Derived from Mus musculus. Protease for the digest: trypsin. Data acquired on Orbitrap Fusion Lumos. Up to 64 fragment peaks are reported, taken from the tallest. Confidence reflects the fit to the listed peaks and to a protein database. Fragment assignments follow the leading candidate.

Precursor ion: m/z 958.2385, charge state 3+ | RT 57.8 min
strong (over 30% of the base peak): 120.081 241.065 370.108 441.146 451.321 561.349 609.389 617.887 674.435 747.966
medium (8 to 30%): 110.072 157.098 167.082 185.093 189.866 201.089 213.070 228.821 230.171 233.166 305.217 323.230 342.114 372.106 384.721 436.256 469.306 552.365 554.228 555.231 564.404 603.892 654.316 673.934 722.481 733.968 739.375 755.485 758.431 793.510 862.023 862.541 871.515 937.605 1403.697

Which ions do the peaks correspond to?
y1+ (451.321) | y2+ (552.365) | y3+ (609.389) | y4+ (722.481) | y5+ (793.510) | b3+ (937.605) | b3++ (469.306) | b5++ (561.349) | b6++ (617.887) | b7++ (674.435) | b8++ (747.966) | b10++ (862.023) | int. PS-CO (157.098) | int. PS-H2O (167.082) | int. PS (185.093) | immonium F (120.081) | tag ion (305.217)

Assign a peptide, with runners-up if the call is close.
[+304.2071]-EK[+304.2071]APSIIFIDELDAIGTK[+304.2071] - 99%

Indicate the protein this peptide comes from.
26S proteasome regulatory subunit 6A (Psmc3, O88685), residues 280 to 297.

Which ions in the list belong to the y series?
y1, y2, y3, y4 and y5.